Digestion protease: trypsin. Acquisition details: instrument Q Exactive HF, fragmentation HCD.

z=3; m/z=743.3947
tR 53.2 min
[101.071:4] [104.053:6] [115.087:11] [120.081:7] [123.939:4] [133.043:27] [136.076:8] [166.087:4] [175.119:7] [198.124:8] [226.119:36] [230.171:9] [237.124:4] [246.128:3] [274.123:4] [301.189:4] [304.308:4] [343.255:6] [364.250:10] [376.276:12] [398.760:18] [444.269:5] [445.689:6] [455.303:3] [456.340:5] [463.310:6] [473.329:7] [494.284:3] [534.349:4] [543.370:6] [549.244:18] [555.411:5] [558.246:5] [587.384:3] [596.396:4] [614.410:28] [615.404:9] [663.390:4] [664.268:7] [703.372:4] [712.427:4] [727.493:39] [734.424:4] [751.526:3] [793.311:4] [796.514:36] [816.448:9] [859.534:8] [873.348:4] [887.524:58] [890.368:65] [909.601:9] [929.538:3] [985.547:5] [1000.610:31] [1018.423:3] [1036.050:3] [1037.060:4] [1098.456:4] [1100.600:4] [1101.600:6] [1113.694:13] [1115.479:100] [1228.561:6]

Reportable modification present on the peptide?
Yes (a TMT 6/10/11-plex tag on the N-terminus and carbamidomethylation on C6).

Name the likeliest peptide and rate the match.
1. [TMT6plex]-LLSALC[Carbamidomethyl]ILPQPEDMNER (secure, 99%)

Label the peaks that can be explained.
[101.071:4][imm. Q] [104.053:6][imm. M] [115.087:11][?] [120.081:7][?] [123.939:4][?] [133.043:27][imm. C(cam)] [136.076:8][?] [166.087:4][?] [175.119:7][y1] [198.124:8][int PQ-CO] [226.119:36][int PQ] [230.171:9][whole tag] [237.124:4][?] [246.128:3][int LC[Carbamidomethyl]-CO] [274.123:4][int LC[Carbamidomethyl]] [301.189:4][?] [304.308:4][?] [343.255:6][b1] [364.250:10][?] [376.276:12][?] [398.760:18][?] [444.269:5][?] [445.689:6][y7 2+] [455.303:3][?] [456.340:5][b2] [463.310:6][?] [473.329:7][?] [494.284:3][?] [534.349:4][?] [543.370:6][b3] [549.244:18][y4] [555.411:5][?] [558.246:5][y9 2+] [587.384:3][?] [596.396:4][b4-H2O] [614.410:28][b4] [615.404:9][?] [663.390:4][?] [664.268:7][y5] [703.372:4][?] [712.427:4][?] [727.493:39][b5] [734.424:4][?] [751.526:3][?] [793.311:4][y6] [796.514:36][?] [816.448:9][?] [859.534:8][a6] [873.348:4][y7-NH3] [887.524:58][b6] [890.368:65][y7] [909.601:9][?] [929.538:3][?] [985.547:5][?] [1000.610:31][b7] [1018.423:3][y8] [1036.050:3][?] [1037.060:4][?] [1098.456:4][y9-NH3] [1100.600:4][?] [1101.600:6][?] [1113.694:13][b8] [1115.479:100][y9] [1228.561:6][y10]